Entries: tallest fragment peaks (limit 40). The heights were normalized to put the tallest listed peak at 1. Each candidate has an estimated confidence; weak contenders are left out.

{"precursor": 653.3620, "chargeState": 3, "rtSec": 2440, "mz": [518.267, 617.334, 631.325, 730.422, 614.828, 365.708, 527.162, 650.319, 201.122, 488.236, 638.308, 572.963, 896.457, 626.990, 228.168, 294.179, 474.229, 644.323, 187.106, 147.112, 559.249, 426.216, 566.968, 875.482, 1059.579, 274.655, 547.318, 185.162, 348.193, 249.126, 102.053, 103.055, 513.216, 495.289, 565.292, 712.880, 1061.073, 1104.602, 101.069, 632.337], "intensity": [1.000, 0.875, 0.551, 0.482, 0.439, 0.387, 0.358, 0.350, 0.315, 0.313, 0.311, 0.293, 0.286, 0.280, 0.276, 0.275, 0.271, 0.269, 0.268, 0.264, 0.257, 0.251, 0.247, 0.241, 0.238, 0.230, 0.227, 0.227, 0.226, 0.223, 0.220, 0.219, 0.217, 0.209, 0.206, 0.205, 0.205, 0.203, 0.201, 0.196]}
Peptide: TFVNITPAEVGVLVGK(carb)DR (about even, 40%); alternatively other (about even, 60%)
Fragment annotation: 518.267: y4 | 617.334: y5 | 730.422: y6 | 365.708: y6++ | 348.193: b3 | 249.126: b2

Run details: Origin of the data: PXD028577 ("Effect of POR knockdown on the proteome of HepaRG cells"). The sample analysed here came from Homo sapiens. Sample details: strain: HepaRG; material: differentiated HepaRG cells. Proteolysis was carried out with trypsin. Instrument | 6550 iFunnel Q-TOF LC/MS.